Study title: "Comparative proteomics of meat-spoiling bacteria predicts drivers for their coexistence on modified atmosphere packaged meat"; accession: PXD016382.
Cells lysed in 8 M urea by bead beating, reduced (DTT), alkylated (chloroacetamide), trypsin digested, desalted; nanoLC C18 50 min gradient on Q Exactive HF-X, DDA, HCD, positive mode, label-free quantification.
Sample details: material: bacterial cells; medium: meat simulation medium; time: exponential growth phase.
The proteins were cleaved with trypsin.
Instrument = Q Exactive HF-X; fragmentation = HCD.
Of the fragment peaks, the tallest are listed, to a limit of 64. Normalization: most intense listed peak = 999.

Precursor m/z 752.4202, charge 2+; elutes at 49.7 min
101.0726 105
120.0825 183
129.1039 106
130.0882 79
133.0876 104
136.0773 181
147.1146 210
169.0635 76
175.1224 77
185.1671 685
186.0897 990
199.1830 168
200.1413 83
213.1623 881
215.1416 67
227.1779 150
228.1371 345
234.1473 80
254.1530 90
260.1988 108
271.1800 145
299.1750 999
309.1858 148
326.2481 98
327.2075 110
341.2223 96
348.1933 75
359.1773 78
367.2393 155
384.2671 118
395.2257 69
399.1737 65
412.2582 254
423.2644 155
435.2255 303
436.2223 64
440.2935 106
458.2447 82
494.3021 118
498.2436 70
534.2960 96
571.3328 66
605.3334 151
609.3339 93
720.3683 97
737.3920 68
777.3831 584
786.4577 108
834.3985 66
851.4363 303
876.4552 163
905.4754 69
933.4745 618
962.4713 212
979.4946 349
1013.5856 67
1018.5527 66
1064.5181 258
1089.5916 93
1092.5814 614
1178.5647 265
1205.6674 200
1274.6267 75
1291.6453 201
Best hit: ANLLLQNQDAYLK
How sure: 0.99
PTMs: none | Formula: C67H110N18O21 | Monoisotopic mass: 1502.8093 Da | Mass error: +11.0 ppm | Share of listed intensity explained: 50% | Cleavages seen: 11 of 12 | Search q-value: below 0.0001 | Observed mass: 1502.826 Da
Annotation: 101.0726 -> immonium Q, 129.1039 -> y1-H2O, 130.0882 -> y1-NH3, 136.0773 -> immonium Y, 147.1146 -> y1, 169.0635 -> b2-NH3, 186.0897 -> b2, 199.1830 -> internal-LL-CO, 200.1413 -> internal-NL-CO, 227.1779 -> internal-LL, 228.1371 -> internal-NL, 260.1988 -> y2, 271.1800 -> a3, 299.1750 -> b3, 341.2223 -> internal-NLL, 384.2671 -> a4, 412.2582 -> b4, 423.2644 -> y3, 494.3021 -> y4, 609.3339 -> y5, 720.3683 -> y6-NH3, 737.3920 -> y6, 851.4363 -> y7, 962.4713 -> y8-NH3, 979.4946 -> y8, 1092.5814 -> y9, 1205.6674 -> y10
Probable second peptide in the scan: IVLNMGVGDAVSNSK, charge 2, m/z 752.40; its peaks: 213.1623 -> b2, 234.1473 -> y2, 326.2481 -> b3, 348.1933 -> y3, 435.2255 -> y4, 440.2935 -> b4, 534.2960 -> y5, 571.3328 -> b5, 605.3334 -> y6, 777.3831 -> y8, 876.4552 -> y9, 933.4745 -> y10, 1064.5181 -> y11, 1178.5647 -> y12, 1291.6453 -> y13